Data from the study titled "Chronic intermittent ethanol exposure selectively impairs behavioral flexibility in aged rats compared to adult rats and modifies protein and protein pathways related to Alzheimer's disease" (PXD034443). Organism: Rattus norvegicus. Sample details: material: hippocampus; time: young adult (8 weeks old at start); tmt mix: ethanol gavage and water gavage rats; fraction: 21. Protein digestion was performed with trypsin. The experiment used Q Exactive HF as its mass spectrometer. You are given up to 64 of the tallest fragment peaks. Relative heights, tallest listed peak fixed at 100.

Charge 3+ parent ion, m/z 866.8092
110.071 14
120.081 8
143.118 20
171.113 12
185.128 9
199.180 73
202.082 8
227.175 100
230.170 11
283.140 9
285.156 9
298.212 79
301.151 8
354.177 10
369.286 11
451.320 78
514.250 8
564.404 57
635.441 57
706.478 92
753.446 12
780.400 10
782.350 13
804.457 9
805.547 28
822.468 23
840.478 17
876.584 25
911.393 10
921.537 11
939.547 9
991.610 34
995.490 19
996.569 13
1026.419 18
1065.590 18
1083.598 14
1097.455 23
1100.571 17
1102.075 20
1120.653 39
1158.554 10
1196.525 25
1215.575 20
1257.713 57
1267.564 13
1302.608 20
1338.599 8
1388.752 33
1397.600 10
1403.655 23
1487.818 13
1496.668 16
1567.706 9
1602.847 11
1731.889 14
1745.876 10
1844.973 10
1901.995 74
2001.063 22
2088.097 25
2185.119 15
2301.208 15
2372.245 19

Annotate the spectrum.
451.320 = y1, 564.404 = y2, 635.441 = y3, 706.478 = y4, 805.547 = y5, 876.584 = y6, 991.610 = y7, 1120.653 = y8, 1257.713 = y9, 1388.752 = y10, 1487.818 = y11, 1602.847 = y12, 1731.889 = y13, 1844.973 = y14, 1901.995 = y15, 2001.063 = y16, 2088.097 = y17, 2301.208 = y19, 2372.245 = y20, 227.175 = b2, 298.212 = b3, 996.569 = b10, 2185.119 = y18-NH3, 199.180 = a2, 143.118 = int. AV-CO, 171.113 = int. AV, 185.128 = int. LA, 202.082 = int. NS, 283.140 = int. VNS-H2O, 285.156 = int. AVN, 301.151 = int. VNS, 110.071 = immonium H

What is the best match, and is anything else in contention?
ILAVNSVGLEDVMHEDAVAALK(tmtpro) [0.99]

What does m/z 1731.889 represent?
It is y13 at m/z 1731.889: the last 13 residues (EDVMHEDAVAALK), charge 1+.

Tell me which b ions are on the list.
b2, b3 and b10.

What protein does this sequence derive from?
Disks large homolog 4 (Dlg4, P31016), residues 212 to 233.